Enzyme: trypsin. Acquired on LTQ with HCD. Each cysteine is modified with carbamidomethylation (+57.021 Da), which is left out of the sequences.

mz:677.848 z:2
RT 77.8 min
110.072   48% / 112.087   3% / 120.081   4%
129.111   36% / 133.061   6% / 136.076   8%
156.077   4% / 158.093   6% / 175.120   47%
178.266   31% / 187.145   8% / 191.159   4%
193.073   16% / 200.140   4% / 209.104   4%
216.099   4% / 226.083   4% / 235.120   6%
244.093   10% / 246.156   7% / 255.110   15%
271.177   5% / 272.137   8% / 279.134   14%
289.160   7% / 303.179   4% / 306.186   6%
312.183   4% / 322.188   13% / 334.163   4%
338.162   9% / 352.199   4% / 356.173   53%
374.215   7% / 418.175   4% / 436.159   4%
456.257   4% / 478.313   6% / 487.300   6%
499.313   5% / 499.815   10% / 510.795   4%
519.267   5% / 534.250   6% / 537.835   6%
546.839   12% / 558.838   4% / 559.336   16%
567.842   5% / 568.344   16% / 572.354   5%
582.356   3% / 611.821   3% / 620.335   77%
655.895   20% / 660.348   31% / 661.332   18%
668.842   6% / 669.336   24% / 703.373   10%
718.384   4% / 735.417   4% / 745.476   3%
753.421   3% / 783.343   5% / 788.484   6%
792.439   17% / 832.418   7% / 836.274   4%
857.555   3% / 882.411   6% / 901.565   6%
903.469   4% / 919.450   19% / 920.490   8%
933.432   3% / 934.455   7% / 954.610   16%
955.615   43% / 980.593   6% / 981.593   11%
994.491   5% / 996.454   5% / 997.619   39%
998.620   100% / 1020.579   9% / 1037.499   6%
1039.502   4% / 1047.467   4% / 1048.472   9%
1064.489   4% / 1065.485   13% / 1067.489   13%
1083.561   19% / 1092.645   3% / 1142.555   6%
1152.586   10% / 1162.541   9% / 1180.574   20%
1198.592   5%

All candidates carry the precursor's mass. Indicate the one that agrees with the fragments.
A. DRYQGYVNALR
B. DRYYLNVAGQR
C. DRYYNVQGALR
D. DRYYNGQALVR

It is A, DRYQGYVNALR.

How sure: almost certain
Peak assignments:
- 112.087: Imm-R-NH3
- 136.076: Imm-Y
- 158.093: y1-NH3
- 175.120: y1
- 255.110: b2-NH3
- 271.177: y2-NH3
- 272.137: b2
- 418.175: b3-NH3
- 456.257: y4-NH3
- 534.250: b9²⁺
- 572.354: y5
- 611.821: y10-NH3²⁺
- 620.335: y10²⁺
- 668.842: precursor-H2O²⁺
- 669.336: precursor-NH3²⁺
- 718.384: y6-NH3
- 735.417: y6
- 783.343: b6
- 792.439: y7
- 882.411: b7
- 903.469: y8-NH3
- 920.490: y8
- 996.454: b8
- 1039.502: a9
- 1067.489: b9
- 1083.561: y9
- 1152.586: a10
- 1180.574: b10